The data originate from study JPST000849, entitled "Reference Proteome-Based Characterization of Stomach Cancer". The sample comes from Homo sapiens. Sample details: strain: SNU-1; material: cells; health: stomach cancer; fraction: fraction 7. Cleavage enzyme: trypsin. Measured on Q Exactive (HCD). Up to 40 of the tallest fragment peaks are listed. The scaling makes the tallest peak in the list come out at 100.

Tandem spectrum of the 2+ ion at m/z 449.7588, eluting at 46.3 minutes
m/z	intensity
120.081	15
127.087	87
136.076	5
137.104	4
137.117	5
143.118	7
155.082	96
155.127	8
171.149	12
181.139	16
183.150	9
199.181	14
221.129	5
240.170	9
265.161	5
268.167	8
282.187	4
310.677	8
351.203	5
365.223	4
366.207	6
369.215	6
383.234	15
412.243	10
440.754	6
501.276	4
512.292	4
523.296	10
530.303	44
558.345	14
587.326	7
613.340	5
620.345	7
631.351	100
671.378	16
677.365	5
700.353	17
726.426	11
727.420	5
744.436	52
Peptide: GPLTFTTR[+6.0201], secure, 99%
Modifications: a heavy SILAC label on R8
Elemental formula: C34[13C]6H65N11O12
Share of listed intensity explained: 76%
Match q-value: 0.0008
Protein: Myosin-14 (MYH14, Q7Z406)
Precursor neutral mass: 897.503 Da
Annotation: immonium F (120.081), a2 (127.087), b2 (155.082), y1 (181.139), a3 (240.170), y2-NH3 (265.161), b3 (268.167), y2 (282.187), b4-H2O (351.203), y3-H2O (365.223), y3-NH3 (366.207), b4 (369.215), y3 (383.234), y7-H2O^2+ (412.243), precursor-H2O^2+ (440.754), y4-H2O (512.292), y4 (530.303), y5-H2O (613.340), y5 (631.351), y6-H2O (726.426), y6 (744.436)